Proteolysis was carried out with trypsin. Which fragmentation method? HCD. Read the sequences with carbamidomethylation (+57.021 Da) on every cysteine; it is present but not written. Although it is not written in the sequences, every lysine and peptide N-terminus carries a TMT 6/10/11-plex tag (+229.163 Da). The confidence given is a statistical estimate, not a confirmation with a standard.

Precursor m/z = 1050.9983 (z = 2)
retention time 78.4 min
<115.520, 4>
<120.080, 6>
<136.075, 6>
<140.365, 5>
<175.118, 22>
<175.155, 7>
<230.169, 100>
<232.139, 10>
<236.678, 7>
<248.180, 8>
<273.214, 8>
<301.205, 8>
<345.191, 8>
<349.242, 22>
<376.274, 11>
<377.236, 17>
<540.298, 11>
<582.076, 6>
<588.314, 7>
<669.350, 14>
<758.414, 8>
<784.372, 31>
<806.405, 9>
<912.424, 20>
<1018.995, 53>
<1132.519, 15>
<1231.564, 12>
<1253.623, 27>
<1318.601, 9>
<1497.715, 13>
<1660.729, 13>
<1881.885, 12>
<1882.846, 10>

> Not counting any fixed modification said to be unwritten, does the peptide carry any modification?
Yes, specifically oxidation on M14.

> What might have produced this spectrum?
FYEDQYGVSLFNSM[Oxidation]R
P(correct): 0.99

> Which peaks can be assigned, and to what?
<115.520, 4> ?
<120.080, 6> Imm-F
<136.075, 6> Imm-Y
<140.365, 5> ?
<175.118, 22> y1
<175.155, 7> ?
<230.169, 100> tag ion
<232.139, 10> ?
<236.678, 7> ?
<248.180, 8> ?
<273.214, 8> ?
<301.205, 8> ?
<345.191, 8> ?
<349.242, 22> a1
<376.274, 11> ?
<377.236, 17> b1
<540.298, 11> b2
<582.076, 6> ?
<588.314, 7> ?
<669.350, 14> b3
<758.414, 8> ?
<784.372, 31> b4
<806.405, 9> y7-64
<912.424, 20> b5
<1018.995, 53> precursor-64(2+)
<1132.519, 15> b7
<1231.564, 12> b8
<1253.623, 27> y11-64
<1318.601, 9> b9
<1497.715, 13> ?
<1660.729, 13> ?
<1881.885, 12> ?
<1882.846, 10> ?

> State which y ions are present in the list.
y1.

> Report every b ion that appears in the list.
b1, b2, b3, b4, b5, b7, b8 and b9.

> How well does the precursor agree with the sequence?
The expected m/z is 1050.9985, making the error -0.2 ppm.

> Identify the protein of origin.
Protein Niban 2 (Niban2, Q8R1F1, Mus musculus), residues 31 to 45.